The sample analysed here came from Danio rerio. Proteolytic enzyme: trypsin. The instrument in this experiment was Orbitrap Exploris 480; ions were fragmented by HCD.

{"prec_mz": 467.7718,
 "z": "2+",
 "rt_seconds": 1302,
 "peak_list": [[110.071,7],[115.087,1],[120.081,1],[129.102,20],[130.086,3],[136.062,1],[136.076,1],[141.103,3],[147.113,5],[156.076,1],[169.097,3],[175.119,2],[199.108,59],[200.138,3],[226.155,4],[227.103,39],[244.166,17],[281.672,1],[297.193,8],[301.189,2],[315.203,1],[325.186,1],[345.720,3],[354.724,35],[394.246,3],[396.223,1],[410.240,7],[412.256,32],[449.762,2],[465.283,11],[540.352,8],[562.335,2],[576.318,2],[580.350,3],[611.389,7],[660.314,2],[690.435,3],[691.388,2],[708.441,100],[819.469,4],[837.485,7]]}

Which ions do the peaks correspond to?
147.113  y1 +K
244.166  y2 +P
315.203  y3 +A
412.256  y4 +P
540.352  y5 +K
611.389  y6 +A
708.441  y7 +P
354.724  y7++
837.485  y8 +E
227.103  b2 +PE
129.102  y1-H2O
130.086  y1-NH3
226.155  y2-H2O
297.193  y3-H2O
394.246  y4-H2O
819.469  y8-H2O
410.240  y8-H2O++
199.108  a2
141.103  internal-PA-CO
169.097  internal-PA
200.138  internal-AK
465.283  internal-PAKPA
562.335  internal-PAKPAP

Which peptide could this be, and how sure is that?
PEPAKPAPK (99%)